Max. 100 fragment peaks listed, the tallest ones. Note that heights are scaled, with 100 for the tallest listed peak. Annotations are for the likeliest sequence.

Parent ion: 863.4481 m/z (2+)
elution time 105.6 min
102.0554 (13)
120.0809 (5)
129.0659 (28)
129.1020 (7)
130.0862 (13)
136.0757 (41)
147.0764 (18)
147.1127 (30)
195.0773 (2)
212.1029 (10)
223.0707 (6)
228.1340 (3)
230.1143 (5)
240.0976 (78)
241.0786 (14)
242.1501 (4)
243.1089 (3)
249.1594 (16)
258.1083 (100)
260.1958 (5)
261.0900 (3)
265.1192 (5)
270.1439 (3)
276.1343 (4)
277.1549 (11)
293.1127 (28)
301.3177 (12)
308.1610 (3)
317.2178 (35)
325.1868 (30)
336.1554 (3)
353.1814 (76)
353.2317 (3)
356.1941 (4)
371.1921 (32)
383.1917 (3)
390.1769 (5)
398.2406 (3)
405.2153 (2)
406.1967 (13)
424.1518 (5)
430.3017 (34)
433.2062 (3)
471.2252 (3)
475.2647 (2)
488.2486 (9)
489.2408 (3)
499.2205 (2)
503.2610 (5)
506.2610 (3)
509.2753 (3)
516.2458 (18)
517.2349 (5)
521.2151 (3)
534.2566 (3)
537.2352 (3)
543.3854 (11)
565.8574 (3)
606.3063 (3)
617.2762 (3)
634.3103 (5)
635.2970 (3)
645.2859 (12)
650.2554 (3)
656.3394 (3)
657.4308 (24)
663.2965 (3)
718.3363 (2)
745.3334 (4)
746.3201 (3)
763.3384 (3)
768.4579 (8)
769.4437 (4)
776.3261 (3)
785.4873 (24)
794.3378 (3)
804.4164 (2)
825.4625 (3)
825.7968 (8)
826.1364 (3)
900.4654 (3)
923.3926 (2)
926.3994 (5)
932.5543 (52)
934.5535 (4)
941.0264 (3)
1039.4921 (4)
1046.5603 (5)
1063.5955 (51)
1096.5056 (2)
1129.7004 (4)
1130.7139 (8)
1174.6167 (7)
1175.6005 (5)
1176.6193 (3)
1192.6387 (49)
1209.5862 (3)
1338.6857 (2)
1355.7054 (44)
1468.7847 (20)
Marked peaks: 258.1083 is b2 | 240.0976 is b2-H2O | 353.1814 is b3-H2O | 932.5543 is y8 | 1063.5955 is y9 | 1192.6387 is y10 | 1355.7054 is y11 | 136.0757 is immonium Y | 317.2178 is y3 | 430.3017 is y4 | 371.1921 is b3 | 147.1127 is y1 | 293.1127 is internal-YE | 657.4308 is y6 | 785.4873 is y7 | 1468.7847 is y12 | 516.2458 is b4-H2O | 249.1594 is internal-LY-CO | 241.0786 is b2-NH3 | 130.0862 is y1-NH3 | 406.1967 is internal-LYE | 102.0554 is a1 | 645.2859 is b5-H2O | 277.1549 is internal-LY | 543.3854 is y5 | 768.4579 is y7-NH3 | 129.1020 is y1-H2O | 1174.6167 is y10-H2O | 424.1518 is internal-YEM | 260.1958 is y2 | 265.1192 is internal-YE-CO | 120.0809 is immonium F | 1175.6005 is y10-NH3 | 230.1143 is a2 | 503.2610 is internal-FQNI | 1046.5603 is y9-NH3 | 390.1769 is internal-FQN | 276.1343 is internal-FQ | 356.1941 is internal-QNI | 242.1501 is internal-QL | 398.2406 is internal-NILG | 663.2965 is b5 | 537.2352 is internal-LYEM | 534.2566 is b4 | 228.1340 is internal-NI | 261.0900 is internal-EM | 506.2610 is a4 | 776.3261 is b6-H2O | 521.2151 is internal-MFQN | 243.1089 is internal-QN | 794.3378 is b6 | 1338.6857 is y11-NH3 | 923.3926 is b7-H2O | 405.2153 is internal-QLY
Top hit: EQLYEMFQNILGIK - confident, 99%
Elemental formula: C79H124N18O23S; Theoretical neutral mass: 1724.8807 Da; Precursor mass error: +0.5 ppm; Matched intensity: 80%; Backbone bonds with an ion: 12 of 13; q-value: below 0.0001; Protein match: Calcium-dependent secretion activator 1 (Cadps, Q80TJ1); Location: 269-282

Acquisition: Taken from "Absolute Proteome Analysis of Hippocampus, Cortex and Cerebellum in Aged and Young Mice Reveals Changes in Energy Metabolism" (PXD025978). The sample was taken from Mus musculus. Sample details: strain: C57BL/10J; extract: SDS lysate, MED FASP LysC and trypsin digest. The peptides come from proteins digested with trypsin. The instrument in this experiment was Q Exactive HF; ions were fragmented by HCD.